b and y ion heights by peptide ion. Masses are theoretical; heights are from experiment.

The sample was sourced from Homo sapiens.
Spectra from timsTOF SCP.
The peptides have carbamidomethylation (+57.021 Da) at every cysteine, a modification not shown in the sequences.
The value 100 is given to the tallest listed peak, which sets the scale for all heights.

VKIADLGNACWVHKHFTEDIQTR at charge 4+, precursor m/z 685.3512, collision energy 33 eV
228.171 62 b2
276.167 43 y2
341.255 85 b3
404.225 38 y3
406.237 90 b8(2+)
412.292 48 b4
517.309 49 y4
527.319 36 b5
573.781 72 y9(2+)
614.811 59 b11(2+)
632.336 39 y5
637.828 14 y10(2+)
664.345 100 b12(2+)
706.357 43 y11(2+)
755.892 79 y12(2+)
761.379 65 y6
811.467 22 b8
848.931 35 y13(2+)
862.427 42 y7
882.504 25 b9
928.947 87 y14(2+)
964.465 11 y15(2+)
1009.495 26 y8
1042.535 51 b10
1049.997 90 y17(2+)
1111.544 34 b19(2+)
1146.554 59 y9

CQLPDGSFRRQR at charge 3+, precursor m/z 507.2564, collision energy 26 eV
289.096 38 b2
402.181 56 b3
425.244 54 y6(2+)
453.754 100 y7(2+)
459.279 29 y3
511.268 33 y8(2+)
531.245 39 b9(2+)
559.794 81 y9(2+)
616.336 47 y10(2+)
680.366 39 y11(2+)

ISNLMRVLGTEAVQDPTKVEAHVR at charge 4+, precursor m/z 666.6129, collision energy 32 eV
315.166 62 b3
358.200 99 b6(2+)
611.326 70 y5
640.341 100 y11(2+)
710.394 52 y6
838.489 42 y7
868.950 90 y16(2+)
1036.590 81 y9

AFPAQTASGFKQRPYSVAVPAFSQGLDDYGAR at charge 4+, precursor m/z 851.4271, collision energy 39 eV
303.178 39 y3
316.166 44 b3
466.241 31 y4
497.733 73 y9(2+)
515.261 7 b5
541.249 60 y10(2+)
581.268 41 y5
614.783 29 y11(2+)
616.309 42 b6
696.295 100 y6
698.828 48 y13(2+)
748.362 53 y14(2+)
774.378 35 b8
809.379 38 y7
825.923 32 b15(2+)
831.400 55 b9
833.415 37 y16(2+)
866.400 52 y8
869.439 39 b16(2+)
918.973 40 b17(2+)
994.459 7 y9
1004.026 34 b19(2+)
1081.491 32 y10
1088.071 61 b21(2+)
1228.559 28 y11
1396.649 43 y13

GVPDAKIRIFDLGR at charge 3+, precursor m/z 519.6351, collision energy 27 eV
345.224 100 y3
460.251 25 y4
495.298 56 y8(2+)
559.346 45 y9(2+)
594.864 50 y10(2+)
607.320 27 y5
652.378 19 y11(2+)
681.393 17 b7
700.904 81 y12(2+)
720.404 28 y6

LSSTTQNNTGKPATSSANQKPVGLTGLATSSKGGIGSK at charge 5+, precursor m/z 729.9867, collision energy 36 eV
291.166 71 y3
461.254 100 y10(2+)
461.272 36 y5
496.772 49 y11(2+)
518.293 60 y6
553.314 93 y12(2+)
646.388 27 y7
732.352 26 b7
733.420 71 y8
766.936 42 y17(2+)
815.462 79 y18(2+)
820.452 79 y9
846.395 69 b8
921.500 47 y10
992.537 13 y11
1401.697 33 b14
1433.796 49 y16

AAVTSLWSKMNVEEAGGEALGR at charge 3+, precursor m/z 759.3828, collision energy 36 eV
242.150 44 b3
343.198 21 b4
416.262 44 y4
430.230 51 b5
494.738 43 y10(2+)
543.314 48 b6
544.273 41 y11(2+)
545.304 11 y5
595.305 66 b11(2+)
601.294 55 y12(2+)
602.326 49 y6
659.347 38 y7
730.384 100 y8
730.862 65 y14(2+)
774.378 52 y15(2+)
859.427 23 y9
867.417 81 y16(2+)
923.959 48 y17(2+)
944.520 40 b9
967.475 48 y18(2+)
988.469 45 y10
1017.999 56 y19(2+)
1075.560 72 b10
1201.581 18 y12

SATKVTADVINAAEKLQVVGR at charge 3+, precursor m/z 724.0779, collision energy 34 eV
260.124 47 b3
331.209 62 y3
388.219 49 b4
400.261 38 y7(2+)
430.277 88 y4
437.237 93 b9(2+)
464.782 76 y8(2+)
487.287 82 b5
500.301 12 y9(2+)
535.819 93 y10(2+)
550.801 52 b11(2+)
558.336 77 y5
586.320 85 b12(2+)
588.335 34 b6
592.841 78 y11(2+)
621.838 53 b13(2+)
649.383 91 y12(2+)
659.372 47 b7
671.420 92 y6
686.359 24 b14(2+)
698.917 69 y13(2+)
750.407 27 b15(2+)
756.431 69 y14(2+)
774.399 93 b8
791.949 52 y15(2+)
799.515 64 y7
806.949 64 b16(2+)
842.473 68 y16(2+)
870.978 42 b17(2+)
873.468 100 b9
892.007 40 y17(2+)
928.557 26 y8
956.055 47 y18(2+)
986.552 68 b10
999.595 27 y9
1070.632 48 y10
1184.675 52 y11

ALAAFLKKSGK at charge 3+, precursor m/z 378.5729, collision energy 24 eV
256.166 59 b3
404.258 88 y7(2+)
419.261 68 y4
439.777 100 y8(2+)
475.295 71 y9(2+)
547.356 49 y5
660.440 53 y6
807.509 29 y7

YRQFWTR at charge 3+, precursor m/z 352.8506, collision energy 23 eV
276.167 84 y2
298.153 37 b4(2+)
320.172 53 b2
391.193 44 b5(2+)
447.241 100 y6(2+)
448.230 36 b3
462.246 56 y3
595.299 39 b4

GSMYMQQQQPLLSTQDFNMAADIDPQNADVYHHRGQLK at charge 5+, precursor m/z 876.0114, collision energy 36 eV
276.101 60 b3
439.165 65 b4
445.277 45 y4
569.317 38 y9(2+)
570.205 59 b5
601.378 34 y5
626.831 46 y10(2+)
662.349 42 y11(2+)
698.264 29 b6
738.437 19 y6
783.400 46 y13(2+)
826.322 52 b7
831.927 100 y14(2+)
889.440 47 y15(2+)
945.982 48 y16(2+)
954.381 66 b8
1003.496 28 y17(2+)
1039.014 39 y18(2+)
1074.533 28 y19(2+)
1082.439 9 b9
1137.628 16 y9
1140.053 54 y20(2+)
1252.655 24 y10
1292.576 9 b11

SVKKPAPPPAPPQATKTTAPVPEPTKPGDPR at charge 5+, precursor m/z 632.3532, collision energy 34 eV
272.172 100 y2
354.724 56 b7(2+)
403.250 90 b8(2+)
434.238 55 y8(2+)
443.298 56 b4
451.777 46 b9(2+)
487.295 68 b10(2+)
541.273 89 y5
611.388 62 b6
648.377 18 b13(2+)
669.368 34 y6
770.416 31 y7
935.033 53 b19(2+)
973.583 18 b10

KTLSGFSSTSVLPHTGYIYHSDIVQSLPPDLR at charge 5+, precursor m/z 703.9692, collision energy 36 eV
288.203 41 y2
299.171 64 y5(2+)
500.283 53 y4
569.335 6 y10(2+)
597.336 100 y5
634.356 22 b6
710.420 16 y6
721.886 40 b14(2+)
797.452 24 y7
909.468 8 b9
1095.568 22 b11

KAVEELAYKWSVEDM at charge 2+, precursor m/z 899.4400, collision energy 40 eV
428.250 36 b4
493.196 69 y4
557.293 77 b5
580.228 96 y5
670.377 73 b6
741.414 54 b7
766.308 45 y6
894.403 45 y7
904.477 100 b8
1057.466 84 y8